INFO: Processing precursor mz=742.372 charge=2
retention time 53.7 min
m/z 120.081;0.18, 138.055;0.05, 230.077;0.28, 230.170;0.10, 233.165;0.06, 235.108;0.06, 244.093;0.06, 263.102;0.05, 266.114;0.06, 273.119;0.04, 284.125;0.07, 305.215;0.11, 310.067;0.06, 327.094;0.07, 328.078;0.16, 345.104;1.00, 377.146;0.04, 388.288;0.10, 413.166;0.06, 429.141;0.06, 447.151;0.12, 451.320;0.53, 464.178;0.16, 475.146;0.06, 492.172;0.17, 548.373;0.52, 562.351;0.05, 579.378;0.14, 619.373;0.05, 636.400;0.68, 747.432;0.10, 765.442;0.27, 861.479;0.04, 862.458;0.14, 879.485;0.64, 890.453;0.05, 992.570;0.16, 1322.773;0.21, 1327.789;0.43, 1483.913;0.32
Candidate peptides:
- DNDFINEGQK(+304.21), 0.50
- DNDFLNEGQK(+304.21), 0.50
These differ only by I and L, which have the same mass.
Fragment annotation for the first candidate: 120.081 -> imm(F), 230.077 -> b2, 235.108 -> internal DF-28, 244.093 -> internal NE, 263.102 -> internal DF, 305.215 -> intact tag, 327.094 -> b3-18, 328.078 -> b3-17, 345.104 -> b3, 377.146 -> internal NDF, 451.320 -> y1, 464.178 -> a4, 475.146 -> b4-17, 492.172 -> b4, 562.351 -> y2-17, 579.378 -> y2, 619.373 -> y3-17, 636.400 -> y3, 747.432 -> y4-18, 765.442 -> y4, 861.479 -> y5-18, 862.458 -> y5-17, 879.485 -> y5, 992.570 -> y6

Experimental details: Derived from Rattus norvegicus. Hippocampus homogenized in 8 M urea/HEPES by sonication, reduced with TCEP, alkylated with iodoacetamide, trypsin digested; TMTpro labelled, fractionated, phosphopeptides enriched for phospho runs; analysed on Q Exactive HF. Recorded for this sample: material: hippocampus; time: young adult (8 weeks old at start); tmt mix: ethanol gavage and water gavage rats; fraction: 4. Protease used: trypsin. The instrument was Q Exactive HF.